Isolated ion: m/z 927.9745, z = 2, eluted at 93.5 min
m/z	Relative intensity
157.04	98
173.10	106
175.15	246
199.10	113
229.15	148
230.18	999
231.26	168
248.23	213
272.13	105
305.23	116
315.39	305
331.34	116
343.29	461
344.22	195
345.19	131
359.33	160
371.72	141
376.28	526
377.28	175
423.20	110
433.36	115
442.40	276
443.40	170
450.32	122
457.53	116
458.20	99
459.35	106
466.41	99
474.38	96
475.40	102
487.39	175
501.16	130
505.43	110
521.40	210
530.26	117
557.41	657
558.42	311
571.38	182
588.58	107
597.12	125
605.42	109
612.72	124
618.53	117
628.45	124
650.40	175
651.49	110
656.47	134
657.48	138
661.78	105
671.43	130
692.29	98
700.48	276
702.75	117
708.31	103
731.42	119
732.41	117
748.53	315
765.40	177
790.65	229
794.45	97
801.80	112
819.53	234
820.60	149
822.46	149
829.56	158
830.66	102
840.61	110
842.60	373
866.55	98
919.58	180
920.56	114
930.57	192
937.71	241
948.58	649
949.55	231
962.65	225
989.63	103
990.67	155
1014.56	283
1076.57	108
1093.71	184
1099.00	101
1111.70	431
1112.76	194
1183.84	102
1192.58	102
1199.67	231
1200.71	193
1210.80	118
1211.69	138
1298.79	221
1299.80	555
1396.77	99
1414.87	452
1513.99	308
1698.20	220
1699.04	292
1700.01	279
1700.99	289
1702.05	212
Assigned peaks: 175.15 -> y1, 450.32 -> y3, 521.40 -> y4, 650.40 -> y5, 866.55 -> y7, 1199.67 -> y10, 1298.79 -> y11, 343.29 -> b1, 442.40 -> b2, 557.41 -> b3, 656.47 -> b4, 842.60 -> b6, 989.63 -> b7, 1076.57 -> b8, 305.23 -> y2-17, 315.39 -> a1, 628.45 -> a4, 558.42 -> b3 13C, 1200.71 -> y10 13C
Peptide call: (+229.16)-LVDVGEFSEEAQFR
Conf.: 99%
Could also be: none
Mods: a TMT 6/10/11-plex tag on the N-terminus
Formula: C80[13C]4H128N19[15N]O27
Calculated mass: 1853.9362 Da
Mass error: -1.0 ppm
Cleavages seen: 11 of 13
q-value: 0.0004
From protein: DNA polymerase epsilon catalytic subunit A (POLE, Q07864)
Species: Homo sapiens
Order not shown by the fragments: G5-E6, Q12-F13

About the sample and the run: The sample under study is from Homo sapiens. Digestion was done with trypsin. For these measurements the instrument was Orbitrap Fusion and fragmentation was done by HCD. The fragment scans are low resolution (about ±0.5 m/z).